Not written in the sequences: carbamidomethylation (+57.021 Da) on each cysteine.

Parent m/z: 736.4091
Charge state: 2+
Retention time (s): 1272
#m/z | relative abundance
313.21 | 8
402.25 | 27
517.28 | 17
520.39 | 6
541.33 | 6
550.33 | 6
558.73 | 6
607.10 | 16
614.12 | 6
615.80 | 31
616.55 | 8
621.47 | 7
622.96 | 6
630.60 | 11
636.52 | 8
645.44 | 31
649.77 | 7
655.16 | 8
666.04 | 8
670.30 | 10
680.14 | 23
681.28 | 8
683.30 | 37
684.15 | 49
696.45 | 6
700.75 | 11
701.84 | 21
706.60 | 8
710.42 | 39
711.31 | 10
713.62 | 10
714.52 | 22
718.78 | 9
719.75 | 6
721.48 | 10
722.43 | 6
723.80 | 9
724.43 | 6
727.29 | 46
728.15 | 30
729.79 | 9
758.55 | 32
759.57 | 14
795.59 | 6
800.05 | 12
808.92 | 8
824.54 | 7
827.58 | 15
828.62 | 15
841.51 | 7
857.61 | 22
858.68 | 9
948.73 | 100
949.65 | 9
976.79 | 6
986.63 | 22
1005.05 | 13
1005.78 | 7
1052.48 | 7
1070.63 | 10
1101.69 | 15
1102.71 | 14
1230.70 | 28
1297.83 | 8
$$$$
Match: LKEDEVLKDNIR (99%)
Modified residues: none | Formula: C63H110N18O22 | Theoretical neutral mass: 1470.8042 Da | Bonds covered: 10 of 11 | Measured neutral mass: 1470.804 Da
Assignments: y3+ 402.25; y4+ 517.28; y10-H2O++ 607.10; y10++ 615.80; y5+ 645.44; y11++ 680.14; b6-H2O+ 696.45; b6+ 714.52; parent-H2O++ 727.29; y6+ 758.55; y6+ isotope 759.57; b7+ 827.58; y7+ 857.61; y7+ isotope 858.68; y8+ 986.63; b9+ 1070.63; y9+ 1101.69; y10+ 1230.70; b11+ 1297.83

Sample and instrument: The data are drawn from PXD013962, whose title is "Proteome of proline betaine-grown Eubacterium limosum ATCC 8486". This one is from Eubacterium limosum. Experimental condition: strain: ATCC 8486; material: cells; medium: defined medium with 50 mM proline betaine; treatment: growth substrate proline betaine. The enzyme used for digestion was trypsin. Acquisition was done on Orbitrap Fusion. Fragments were measured at unit resolution, so match them within 0.5 m/z.